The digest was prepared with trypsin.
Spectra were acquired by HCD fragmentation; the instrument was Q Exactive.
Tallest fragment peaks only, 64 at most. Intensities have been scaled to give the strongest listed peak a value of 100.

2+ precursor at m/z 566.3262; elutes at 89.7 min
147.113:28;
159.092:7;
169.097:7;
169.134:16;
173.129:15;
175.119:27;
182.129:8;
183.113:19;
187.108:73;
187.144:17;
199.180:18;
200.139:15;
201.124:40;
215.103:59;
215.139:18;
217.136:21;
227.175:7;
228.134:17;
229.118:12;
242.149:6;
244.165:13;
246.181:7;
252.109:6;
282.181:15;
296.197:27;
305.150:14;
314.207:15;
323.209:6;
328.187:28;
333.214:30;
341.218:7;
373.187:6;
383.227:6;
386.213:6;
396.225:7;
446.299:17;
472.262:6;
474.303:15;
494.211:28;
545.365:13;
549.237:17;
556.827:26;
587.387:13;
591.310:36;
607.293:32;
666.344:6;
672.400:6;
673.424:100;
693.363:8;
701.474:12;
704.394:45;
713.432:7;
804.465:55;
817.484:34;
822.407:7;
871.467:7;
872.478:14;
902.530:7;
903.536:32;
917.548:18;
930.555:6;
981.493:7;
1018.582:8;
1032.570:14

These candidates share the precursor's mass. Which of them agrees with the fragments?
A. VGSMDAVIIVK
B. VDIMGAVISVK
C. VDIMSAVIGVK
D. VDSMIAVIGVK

Best fit: B
Matched b and y ions per candidate: 3 for A, 11 for B, 8 for C and 5 for D.

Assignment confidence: 99%
Assigned peaks: y(1) 147.113, a(2) 187.108, b(2) 215.103, int. GAV 228.134, y(2) 246.181, b(3) 328.187, y(3) 333.214, int. GAVI 341.218, int. IMGA 373.187, y(4) 446.299, y(5) 545.365, y(7) 673.424, y(8) 804.465, y(9) 917.548, y(10) 1032.570